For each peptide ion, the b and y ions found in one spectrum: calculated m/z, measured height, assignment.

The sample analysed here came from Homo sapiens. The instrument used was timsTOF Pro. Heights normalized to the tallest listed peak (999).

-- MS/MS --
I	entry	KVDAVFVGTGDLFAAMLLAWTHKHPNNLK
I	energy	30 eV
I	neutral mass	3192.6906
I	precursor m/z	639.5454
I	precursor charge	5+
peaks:
* picco 343.198 int. 912 b3+
* picco 488.283 int. 413 y4+
* picco 494.278 int. 999 y8++
* picco 513.303 int. 239 b5+
* picco 544.802 int. 413 y9++
* picco 585.336 int. 271 y5+
* picco 660.372 int. 304 b6+
* picco 673.360 int. 619 y11++
* picco 722.394 int. 109 y6+
* picco 729.902 int. 684 y12++
* picco 816.461 int. 293 b8+
* picco 887.483 int. 489 y15++
* picco 923.001 int. 130 y16++
* picco 987.548 int. 337 y8+
* picco 1088.596 int. 380 y9+
* picco 1172.612 int. 445 b22++
* picco 1218.136 int. 445 y22++

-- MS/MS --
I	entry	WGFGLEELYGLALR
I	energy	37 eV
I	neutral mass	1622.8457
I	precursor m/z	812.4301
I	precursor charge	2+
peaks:
* picco 244.108 int. 474 b2+
* picco 288.203 int. 284 y2+
* picco 359.240 int. 405 y3+
* picco 391.176 int. 612 b3+
* picco 448.198 int. 77 b4+
* picco 472.324 int. 491 y4+
* picco 529.346 int. 706 y5+
* picco 561.282 int. 336 b5+
* picco 690.325 int. 77 b6+
* picco 692.409 int. 560 y6+
* picco 805.493 int. 999 y7+
* picco 819.367 int. 276 b7+
* picco 932.451 int. 164 b8+
* picco 934.536 int. 422 y8+
* picco 1063.578 int. 413 y9+
* picco 1095.515 int. 500 b9+
* picco 1152.536 int. 190 b10+
* picco 1176.662 int. 164 y10+
* picco 1233.684 int. 379 y11+
* picco 1336.657 int. 181 b12+
* picco 1380.752 int. 198 y12+
* picco 1437.774 int. 172 y13+

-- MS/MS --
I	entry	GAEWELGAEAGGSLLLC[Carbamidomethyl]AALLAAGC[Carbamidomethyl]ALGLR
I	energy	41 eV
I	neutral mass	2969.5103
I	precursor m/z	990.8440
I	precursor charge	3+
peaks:
* picco 345.224 int. 409 y3+
* picco 444.188 int. 148 b4+
* picco 458.309 int. 477 y4+
* picco 501.282 int. 999 y10++
* picco 529.346 int. 534 y5+
* picco 573.230 int. 420 b5+
* picco 686.314 int. 545 b6+
* picco 689.376 int. 352 y6+
* picco 746.398 int. 647 y7+
* picco 814.373 int. 397 b8+
* picco 817.435 int. 227 y8+
* picco 888.472 int. 749 y9+
* picco 1001.556 int. 329 y10+
* picco 1014.453 int. 114 b10+
* picco 1079.080 int. 261 y22++
* picco 1114.640 int. 556 y11+
* picco 1128.496 int. 284 b12+
* picco 1256.714 int. 227 y13+
* picco 1328.612 int. 250 b14+

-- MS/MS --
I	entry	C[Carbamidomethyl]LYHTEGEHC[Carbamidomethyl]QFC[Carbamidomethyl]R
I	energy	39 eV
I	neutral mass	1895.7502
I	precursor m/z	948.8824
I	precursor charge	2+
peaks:
* picco 437.185 int. 278 b3+
* picco 610.277 int. 211 y4+
* picco 675.292 int. 455 b5+
* picco 770.307 int. 278 y5+
* picco 804.334 int. 999 b6+
* picco 990.399 int. 744 b8+
* picco 1093.430 int. 544 y8+
* picco 1127.458 int. 222 b9+
* picco 1323.521 int. 100 y10+